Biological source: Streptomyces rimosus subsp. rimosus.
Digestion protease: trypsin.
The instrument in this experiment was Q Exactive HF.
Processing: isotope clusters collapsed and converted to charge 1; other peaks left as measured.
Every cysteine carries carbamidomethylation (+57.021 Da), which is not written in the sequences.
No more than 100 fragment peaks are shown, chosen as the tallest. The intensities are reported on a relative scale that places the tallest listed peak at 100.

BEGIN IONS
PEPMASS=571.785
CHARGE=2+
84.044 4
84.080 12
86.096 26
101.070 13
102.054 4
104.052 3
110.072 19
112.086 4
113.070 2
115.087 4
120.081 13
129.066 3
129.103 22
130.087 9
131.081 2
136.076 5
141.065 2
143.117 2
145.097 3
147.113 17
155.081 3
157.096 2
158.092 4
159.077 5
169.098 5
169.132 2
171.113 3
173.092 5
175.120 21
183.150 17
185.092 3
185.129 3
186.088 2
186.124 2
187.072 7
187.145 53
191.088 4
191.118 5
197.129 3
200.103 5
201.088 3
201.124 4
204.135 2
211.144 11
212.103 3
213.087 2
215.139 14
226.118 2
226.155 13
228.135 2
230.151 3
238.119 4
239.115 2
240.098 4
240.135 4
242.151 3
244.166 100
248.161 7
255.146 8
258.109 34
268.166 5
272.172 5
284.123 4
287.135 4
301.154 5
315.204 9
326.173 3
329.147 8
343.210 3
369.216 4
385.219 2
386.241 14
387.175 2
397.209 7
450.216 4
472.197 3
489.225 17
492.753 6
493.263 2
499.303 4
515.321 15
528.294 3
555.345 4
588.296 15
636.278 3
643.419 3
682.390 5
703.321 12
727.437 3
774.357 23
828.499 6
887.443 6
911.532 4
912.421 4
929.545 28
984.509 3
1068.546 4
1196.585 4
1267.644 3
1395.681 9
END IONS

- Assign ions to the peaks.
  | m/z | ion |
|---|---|
| 86.096 | Imm-L/I |
| 112.086 | Imm-R-NH3 |
| 131.081 | a2 |
| 141.065 | b2-H2O |
| 158.092 | y1-NH3 |
| 159.077 | b2 |
| 175.120 | y1 |
| 228.135 | a3 |
| 238.119 | b3-H2O |
| 369.216 | b4 |
| 472.197 | y4-NH3 |
| 489.225 | y4 |
| 492.753 | y9^2 |
| 588.296 | y5 |
| 703.321 | y6 |
| 774.357 | y7 |
| 887.443 | y8 |

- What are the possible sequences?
  1. GTPLADVPCGR (very high)